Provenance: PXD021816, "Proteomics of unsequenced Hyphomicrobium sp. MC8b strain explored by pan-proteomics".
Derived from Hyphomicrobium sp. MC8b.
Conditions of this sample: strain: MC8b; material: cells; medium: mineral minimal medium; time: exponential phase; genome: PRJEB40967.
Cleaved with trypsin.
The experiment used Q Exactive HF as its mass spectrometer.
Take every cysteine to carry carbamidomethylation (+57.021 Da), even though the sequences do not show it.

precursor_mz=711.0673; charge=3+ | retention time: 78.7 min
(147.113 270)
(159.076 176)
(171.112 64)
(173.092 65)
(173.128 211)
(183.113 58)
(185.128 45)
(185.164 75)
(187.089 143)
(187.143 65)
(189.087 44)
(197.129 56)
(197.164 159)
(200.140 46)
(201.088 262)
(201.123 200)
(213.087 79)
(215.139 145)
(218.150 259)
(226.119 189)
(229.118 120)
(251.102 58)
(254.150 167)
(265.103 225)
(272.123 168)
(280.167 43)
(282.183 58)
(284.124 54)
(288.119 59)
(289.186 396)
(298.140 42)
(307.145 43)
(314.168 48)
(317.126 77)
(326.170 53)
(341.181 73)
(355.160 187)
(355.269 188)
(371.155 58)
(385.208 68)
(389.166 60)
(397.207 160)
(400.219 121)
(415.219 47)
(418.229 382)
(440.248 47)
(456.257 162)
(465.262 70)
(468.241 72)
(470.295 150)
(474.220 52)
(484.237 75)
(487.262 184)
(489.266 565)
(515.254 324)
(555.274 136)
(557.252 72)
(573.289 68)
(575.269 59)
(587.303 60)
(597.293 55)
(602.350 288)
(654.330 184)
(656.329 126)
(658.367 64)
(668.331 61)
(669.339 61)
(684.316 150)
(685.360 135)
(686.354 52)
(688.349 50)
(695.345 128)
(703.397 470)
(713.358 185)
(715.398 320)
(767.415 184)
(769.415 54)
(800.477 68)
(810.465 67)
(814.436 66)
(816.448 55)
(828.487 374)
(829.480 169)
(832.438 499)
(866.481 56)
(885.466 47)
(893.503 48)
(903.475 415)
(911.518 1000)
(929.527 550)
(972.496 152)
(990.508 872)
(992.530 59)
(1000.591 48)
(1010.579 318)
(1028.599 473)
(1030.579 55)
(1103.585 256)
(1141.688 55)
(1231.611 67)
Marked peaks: none
Peptide candidates: no reliable match
Precursor neutral mass: 2130.180 Da